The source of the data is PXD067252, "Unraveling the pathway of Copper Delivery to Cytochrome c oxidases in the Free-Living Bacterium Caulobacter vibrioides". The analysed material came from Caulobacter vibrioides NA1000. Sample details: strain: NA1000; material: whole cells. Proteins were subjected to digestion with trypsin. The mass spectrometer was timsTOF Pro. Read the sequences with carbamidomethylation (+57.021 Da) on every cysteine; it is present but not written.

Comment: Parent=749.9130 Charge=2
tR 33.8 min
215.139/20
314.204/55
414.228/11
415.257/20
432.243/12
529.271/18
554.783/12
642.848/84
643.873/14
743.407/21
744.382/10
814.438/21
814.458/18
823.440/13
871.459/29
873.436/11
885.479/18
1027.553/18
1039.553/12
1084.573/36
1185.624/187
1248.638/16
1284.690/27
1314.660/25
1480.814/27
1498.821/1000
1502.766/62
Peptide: TLVTGGVGRPEGLDK
Confidence: high
Modifications: none; Elemental formula: C64H111N19O22; Calculated mass: 1497.8151 Da; Explained intensity: 84%; From protein: Aldehyde dehydrogenase (CCNA_00424, A0A0H3C6U9); Observed mass: 1497.811 Da; Termini: one end was not made by the enzyme; Residues whose order the peaks leave open: T1-L2, G6-V7, R9-E11, G12-K15
Interpreted peaks: 432.243 (y4); 814.438 (y7 +RPE); 871.459 (y8 +G); 1027.553 (y10 +GV); 1084.573 (y11 +G); 1185.624 (y12 +T); 1284.690 (y13 +V); 642.848 (y13(2+)); 215.139 (b2 +TL); 314.204 (b3 +V); 415.257 (b4 +T); 414.228 (y4-18); 1498.821 (parent)